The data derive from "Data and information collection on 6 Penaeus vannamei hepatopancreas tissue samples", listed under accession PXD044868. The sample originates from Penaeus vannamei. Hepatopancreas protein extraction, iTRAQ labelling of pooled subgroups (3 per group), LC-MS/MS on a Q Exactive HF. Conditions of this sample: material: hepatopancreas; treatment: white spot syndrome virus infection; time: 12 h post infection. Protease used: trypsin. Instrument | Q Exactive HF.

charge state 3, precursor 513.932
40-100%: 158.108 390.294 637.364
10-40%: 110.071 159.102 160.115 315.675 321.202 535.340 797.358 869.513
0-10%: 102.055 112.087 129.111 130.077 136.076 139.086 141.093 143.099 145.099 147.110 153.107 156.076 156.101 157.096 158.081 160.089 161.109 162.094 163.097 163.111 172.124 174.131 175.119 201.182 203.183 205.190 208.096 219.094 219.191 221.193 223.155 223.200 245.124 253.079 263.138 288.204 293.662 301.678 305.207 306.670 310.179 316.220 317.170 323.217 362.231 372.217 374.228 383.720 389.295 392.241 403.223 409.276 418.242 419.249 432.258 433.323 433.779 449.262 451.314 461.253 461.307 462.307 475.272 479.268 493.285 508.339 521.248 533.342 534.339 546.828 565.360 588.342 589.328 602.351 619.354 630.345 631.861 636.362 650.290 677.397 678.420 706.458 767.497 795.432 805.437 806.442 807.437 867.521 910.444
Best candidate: [iTRAQ8plex]-STHIFEGAMSR
Confidence: 70%
Neutral mass: 1538.774 Da
Ion assignments: 102.055 (Imm-E) | 110.071 (Imm-H) | 112.087 (Imm-R-17) | 175.119 (y1) | 245.124 (y2-17) | 306.670 (b3-18^2) | 315.675 (b3^2) | 372.217 (b4^2) | 392.241 (b1) | 475.272 (b2-18) | 493.285 (b2) | 521.248 (y5) | 602.351 (a3) | 630.345 (b3) | 650.290 (y6) | 797.358 (y7) | 910.444 (y8)